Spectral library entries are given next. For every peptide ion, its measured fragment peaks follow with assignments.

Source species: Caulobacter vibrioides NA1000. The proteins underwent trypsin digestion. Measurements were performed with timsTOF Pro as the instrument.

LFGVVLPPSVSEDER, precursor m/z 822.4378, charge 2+
198.17 1
233.16 2 a2
243.11 1
304.16 7 y2
318.18 6 b3
355.27 2
369.25 3 internal GVVL
375.24 3
379.20 1
389.25 15
403.24 8 internal FGVV
417.25 20 b4
418.24 3
419.25 3
431.26 7
452.15 1
460.26 2
471.30 8
474.27 2
482.33 5
485.31 2
488.32 11 a5
502.33 2
503.35 2
516.32 22 b5
522.68 2
530.33 14
543.13 1
577.16 2
584.36 1
584.38 2
601.40 16 a6
615.82 1
629.40 22 b6
635.26 1 y5
682.86 1
686.34 2
688.28 1
701.79 3
712.32 5
726.45 3 b7
757.87 1
758.32 1
804.38 1
814.93 1
817.42 1
824.42 2
842.44 1
918.42 8 y8
920.37 1
984.10 2
989.52 1
1015.47 100 y9
1016.51 2
1047.52 1
1102.61 1
1128.56 18 y10
1210.61 1 y11-NH3
1227.61 4 y11
1230.61 1
1383.71 2 y13
1626.67 6
1644.71 15
1644.88 15
Estimated confidence: high

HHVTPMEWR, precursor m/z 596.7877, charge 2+
202.10 2
209.14 2 internal HV-CO
237.13 7 internal HV
237.96 2
247.14 2
258.10 20
265.12 2
275.13 15 b2
320.17 2
322.15 2
338.17 2
344.17 4 y2-NH3
356.19 24 b3-H2O
358.15 4 internal PME
359.67 2 y5++
361.20 17 y2
366.18 3
374.19 7 b3
407.21 1
414.19 2
431.22 3
457.22 2
457.24 3
458.23 2
475.24 5 b4
490.24 2 y3
506.24 3
510.73 2
523.24 2
526.31 2
529.76 3
533.76 3
560.78 2
566.81 2
575.78 2
578.77 2
580.27 3
599.27 1
613.29 2
646.34 2
663.28 2
695.32 3
701.30 2
703.30 2
704.34 2
718.33 29 y5
760.34 2
775.37 2
776.36 5
784.35 1
797.35 2
803.37 4
819.38 52 y6
822.37 2
832.38 3 b7
918.45 54 y7
918.48 2
920.48 2
1033.00 1
1055.51 78 y8
1055.55 8
1129.62 5
1174.56 9
1192.57 100 prec
Estimated confidence: high

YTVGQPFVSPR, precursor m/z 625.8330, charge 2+
230.08 3
237.12 5 a2
245.13 1 internal PF
247.11 8 b2-H2O
255.15 1 y2-NH3
265.12 5 b2
272.17 3 y2
285.16 3 internal VGQ
318.18 2
342.18 2 y3-NH3
344.19 1 internal PFV
346.18 10 b3-H2O
359.20 5
359.20 9 y3
364.19 1 b3
386.20 4 internal TVGQ
403.20 1 b4-H2O
421.21 3 b4
431.23 2 internal PFVS
432.19 1
433.18 2
438.24 7
450.20 1
458.27 5 y4
486.23 1
504.25 1
521.27 1 a5
528.28 1
531.26 3 b5-H2O
549.27 5 b5
605.34 6 y5
685.37 3 y6-NH3
702.36 1
702.39 100 y6
702.40 5
812.43 2
812.44 5 y7-H2O
830.45 8 y7
870.45 5 y8-NH3
887.47 36 y8
968.52 2
969.52 3 y9-NH3
986.54 16 y9
986.54 1
1034.56 1
1087.59 4 y10
1249.70 1
1249.73 1
Estimated confidence: high

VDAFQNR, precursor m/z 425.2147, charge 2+
240.13 3
254.13 2
269.13 2
272.13 3 y2-NH3
274.03 2
276.17 2
286.15 3
289.16 3 y2
296.09 3
298.10 2
299.06 3
306.10 2
319.20 2
323.09 3
323.14 2
326.18 2
327.02 3
334.66 3
338.06 2
359.61 2
366.14 3
373.16 3
373.22 2
379.12 2
383.17 2
388.20 2
392.20 2
394.21 2
399.21 2
400.19 13 y3-NH3
410.18 2
416.19 3
417.22 14 y3
418.24 2
419.23 2
438.17 2
453.21 2
469.21 2
497.25 2
508.22 2
515.27 2
520.26 2
523.18 2
530.24 6
535.24 2
537.28 3
544.05 2
547.25 2 y4-NH3
564.29 34 y4
618.30 10 y5-NH3
619.32 2
628.28 2
634.33 100
669.33 2
670.28 2
673.32 3
700.36 4
709.33 2
732.34 19 y6-H2O
732.36 4
744.38 2
750.35 86 y6
750.39 2
788.40 10
Estimated confidence: fairly high

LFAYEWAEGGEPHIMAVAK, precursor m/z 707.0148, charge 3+
233.16 35 a2
235.11 7 internal AY
261.16 38 b2
265.12 8 internal YE-CO
288.13 8
293.11 12 internal YE
298.12 8
332.20 32 b3
364.15 27 internal AYE
382.18 9 internal FAY
385.23 6 y7++
387.17 9 internal EWA
388.26 10 y4
467.27 7
479.19 11 internal YEW
505.21 8
511.22 7 internal FAYE
519.30 25 y5
549.28 8
550.23 19 internal AYEW
555.29 12 y11++
555.79 15 y11++ M+1
576.25 9
590.28 6
599.29 7
621.26 9
623.30 6
630.25 7
632.38 21 y6
646.32 6 y13-H2O++
649.35 11 internal PHIMAV
650.28 7
655.33 34 y13++
678.29 10
691.34 7
714.45 10
720.33 6
739.86 8 y14-NH3++
769.44 11 y7
793.36 18
814.89 10
843.49 7
851.36 8
864.36 6
866.49 100 y8
922.42 8
971.55 19
993.40 8
995.54 8 y9
1052.56 21 y10
1093.52 8
1109.57 52 y11
1220.62 10 y12-H2O
1238.62 60 y12
1309.67 33 y13
1310.66 60
1478.71 7 y14-NH3
1495.74 56 y14
1606.76 22 y15-H2O
1624.78 41 y15
1787.84 36 y16
1858.88 65 y17
2005.94 15 y18
2101.96 7
Estimated confidence: high